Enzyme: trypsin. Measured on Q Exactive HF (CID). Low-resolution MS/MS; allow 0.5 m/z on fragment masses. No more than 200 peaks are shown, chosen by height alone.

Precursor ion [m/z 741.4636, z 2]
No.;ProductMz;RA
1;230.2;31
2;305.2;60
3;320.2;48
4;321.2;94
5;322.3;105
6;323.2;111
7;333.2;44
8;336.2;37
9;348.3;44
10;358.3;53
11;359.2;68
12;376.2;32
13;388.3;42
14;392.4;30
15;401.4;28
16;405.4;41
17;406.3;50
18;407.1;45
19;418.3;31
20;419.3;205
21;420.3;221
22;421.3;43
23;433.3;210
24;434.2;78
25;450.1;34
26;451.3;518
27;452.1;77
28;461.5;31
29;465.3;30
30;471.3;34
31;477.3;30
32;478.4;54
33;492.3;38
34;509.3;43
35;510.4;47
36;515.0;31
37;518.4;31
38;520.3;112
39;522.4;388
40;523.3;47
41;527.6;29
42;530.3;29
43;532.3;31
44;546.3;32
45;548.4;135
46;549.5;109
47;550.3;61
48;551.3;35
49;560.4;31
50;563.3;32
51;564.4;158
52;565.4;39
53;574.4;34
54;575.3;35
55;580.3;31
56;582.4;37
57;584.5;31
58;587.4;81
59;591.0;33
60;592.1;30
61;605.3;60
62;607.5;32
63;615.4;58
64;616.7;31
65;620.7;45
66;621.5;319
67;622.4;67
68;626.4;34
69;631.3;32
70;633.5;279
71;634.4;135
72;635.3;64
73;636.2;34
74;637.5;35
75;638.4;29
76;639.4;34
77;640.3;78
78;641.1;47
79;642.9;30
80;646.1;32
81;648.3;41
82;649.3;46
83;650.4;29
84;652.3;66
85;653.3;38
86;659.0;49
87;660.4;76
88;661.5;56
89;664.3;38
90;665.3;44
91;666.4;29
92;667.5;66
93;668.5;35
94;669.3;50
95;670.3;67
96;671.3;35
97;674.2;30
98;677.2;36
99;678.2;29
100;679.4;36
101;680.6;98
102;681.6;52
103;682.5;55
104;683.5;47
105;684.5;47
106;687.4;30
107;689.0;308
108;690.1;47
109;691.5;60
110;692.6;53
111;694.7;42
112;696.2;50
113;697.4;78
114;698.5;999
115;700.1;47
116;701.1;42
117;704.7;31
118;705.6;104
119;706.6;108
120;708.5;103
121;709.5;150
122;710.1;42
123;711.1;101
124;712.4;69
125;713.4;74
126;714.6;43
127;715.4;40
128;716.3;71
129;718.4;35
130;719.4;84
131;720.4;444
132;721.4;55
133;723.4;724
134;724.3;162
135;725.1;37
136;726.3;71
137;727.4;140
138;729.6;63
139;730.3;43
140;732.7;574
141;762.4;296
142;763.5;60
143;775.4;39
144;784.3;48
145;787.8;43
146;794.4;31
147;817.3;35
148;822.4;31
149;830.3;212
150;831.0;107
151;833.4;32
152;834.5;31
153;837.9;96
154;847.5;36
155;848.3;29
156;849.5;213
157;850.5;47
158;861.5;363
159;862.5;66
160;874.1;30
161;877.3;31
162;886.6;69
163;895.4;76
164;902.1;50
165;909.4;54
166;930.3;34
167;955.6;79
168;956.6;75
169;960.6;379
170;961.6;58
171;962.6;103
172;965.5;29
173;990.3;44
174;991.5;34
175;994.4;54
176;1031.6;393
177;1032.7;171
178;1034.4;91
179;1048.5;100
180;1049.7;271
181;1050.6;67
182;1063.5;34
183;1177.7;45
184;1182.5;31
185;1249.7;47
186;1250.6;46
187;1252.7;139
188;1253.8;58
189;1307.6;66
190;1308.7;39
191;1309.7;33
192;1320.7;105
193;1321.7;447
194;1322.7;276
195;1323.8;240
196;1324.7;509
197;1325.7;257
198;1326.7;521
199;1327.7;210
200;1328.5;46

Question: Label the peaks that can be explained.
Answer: 732.7 = parent-H2O++, 451.3 = y1, 720.4 = y4, 1031.6 = b7, 522.4 = y2, 960.6 = b6, 861.5 = b5, 621.5 = y3, 762.4 = b4, 633.5 = b3, 1049.7 = y7, 849.5 = y5, 433.3 = b1, 1032.7 = b7 13C, 634.4 = b3 13C, 520.3 = b2, 962.6 = y6, 434.2 = b1 13C, 452.1 = y1 13C, 1050.6 = y7 13C, 622.4 = y3 13C, 862.5 = b5 13C, 763.5 = b4 13C, 615.4 = b3-H2O, 961.6 = b6 13C, 721.4 = y4 13C, 523.3 = y2 13C, 850.5 = y5 13C, 492.3 = a2

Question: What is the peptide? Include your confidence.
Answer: (tmtpro)-QSLEVVAK(tmtpro)
How sure: near certain
Could also be: n/a

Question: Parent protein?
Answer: Exportin-6 (XPO6, Q96QU8), residues 492 to 499.